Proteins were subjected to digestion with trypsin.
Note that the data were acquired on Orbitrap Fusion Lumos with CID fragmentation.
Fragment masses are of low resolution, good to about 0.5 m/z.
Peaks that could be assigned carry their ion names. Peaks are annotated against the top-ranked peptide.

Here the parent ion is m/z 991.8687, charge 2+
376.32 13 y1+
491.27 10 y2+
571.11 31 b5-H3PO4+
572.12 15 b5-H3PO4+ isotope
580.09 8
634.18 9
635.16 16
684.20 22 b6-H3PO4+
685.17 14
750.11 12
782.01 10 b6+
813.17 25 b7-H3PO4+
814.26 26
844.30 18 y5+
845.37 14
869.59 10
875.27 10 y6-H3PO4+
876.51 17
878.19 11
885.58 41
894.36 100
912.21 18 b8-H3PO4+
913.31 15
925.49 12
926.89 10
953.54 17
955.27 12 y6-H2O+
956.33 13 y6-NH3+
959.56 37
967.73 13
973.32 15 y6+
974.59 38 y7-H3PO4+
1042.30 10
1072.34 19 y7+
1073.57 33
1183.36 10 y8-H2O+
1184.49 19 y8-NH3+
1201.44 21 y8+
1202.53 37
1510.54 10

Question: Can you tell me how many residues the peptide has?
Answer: Length: 14 residues.

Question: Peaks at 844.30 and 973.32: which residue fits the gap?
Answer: The two peaks differ by 129.02; this matches glutamate (E), residue mass 129.04.

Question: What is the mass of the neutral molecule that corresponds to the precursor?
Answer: The expression (m/z − 1.00728) × 2 evaluates to 1981.723 Da.

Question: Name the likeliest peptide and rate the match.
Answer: [Acetyl]-S[Phospho]DNDDIEVES[Phospho]DADK[TMT6plex], confident

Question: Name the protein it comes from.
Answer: Isoform 2 of Protein max (MAX, P61244-2), residues 2 to 15.

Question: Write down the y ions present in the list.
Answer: y1, y2, y5, y6, y7 and y8.

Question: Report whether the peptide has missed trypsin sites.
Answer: There are none.